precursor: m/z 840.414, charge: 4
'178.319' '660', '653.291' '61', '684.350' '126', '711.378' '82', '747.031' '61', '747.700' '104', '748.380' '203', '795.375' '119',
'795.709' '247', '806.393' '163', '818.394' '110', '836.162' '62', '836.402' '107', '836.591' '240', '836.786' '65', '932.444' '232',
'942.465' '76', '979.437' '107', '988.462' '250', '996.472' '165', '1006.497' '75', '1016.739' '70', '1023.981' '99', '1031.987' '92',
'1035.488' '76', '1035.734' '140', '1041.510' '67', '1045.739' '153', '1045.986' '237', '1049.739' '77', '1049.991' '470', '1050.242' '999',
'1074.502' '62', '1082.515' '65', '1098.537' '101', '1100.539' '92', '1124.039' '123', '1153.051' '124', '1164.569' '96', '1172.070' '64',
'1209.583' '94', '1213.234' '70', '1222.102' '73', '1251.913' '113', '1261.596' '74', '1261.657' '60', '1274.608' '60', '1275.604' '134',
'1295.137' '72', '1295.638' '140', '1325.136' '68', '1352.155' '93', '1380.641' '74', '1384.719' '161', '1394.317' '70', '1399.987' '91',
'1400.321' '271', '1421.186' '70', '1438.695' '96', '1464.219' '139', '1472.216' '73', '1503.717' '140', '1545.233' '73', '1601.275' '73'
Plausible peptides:
#1 SLHELNTFPGVTAQPDNATANFVFNHTM(+15.99)LR	99%
Formula: C148H224N42O46S
Share of listed intensity explained: 34%
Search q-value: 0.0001
Residues whose order the peaks leave open: S1-E4, L5-N6, P9-G10, P15-D16, N17-A20, V23-F24, H26-L29
Ions assigned: 932.444 y16^2+, 996.472 y17^2+, 1031.987 y18^2+, 1082.515 y19^2+, 806.393 y22^3+, 1164.569 z9, 818.394 z14^2+, 988.462 z17^2+, 1023.981 z18^2+, 1074.502 z19^2+, 1124.039 z20^2+, 1274.608 z23^2+, 1325.136 z24^2+, 1438.695 z26^2+, 942.465 b8, 684.350 b13^2+, 748.380 b14^2+, 711.378 c6, 1384.719 c13, 1041.510 c20^2+, 1098.537 c21^2+, 1172.070 c22^2+, 1295.137 c24^2+, 1352.155 c25^2+, 1601.275 c29^2+, 836.162 precursor-NH3^4+, 1295.638 c24^2+ isotope

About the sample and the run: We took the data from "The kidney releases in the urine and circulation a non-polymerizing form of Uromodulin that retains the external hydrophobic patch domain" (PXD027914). Peptides were generated by digestion with trypsin. These are EThcD spectra.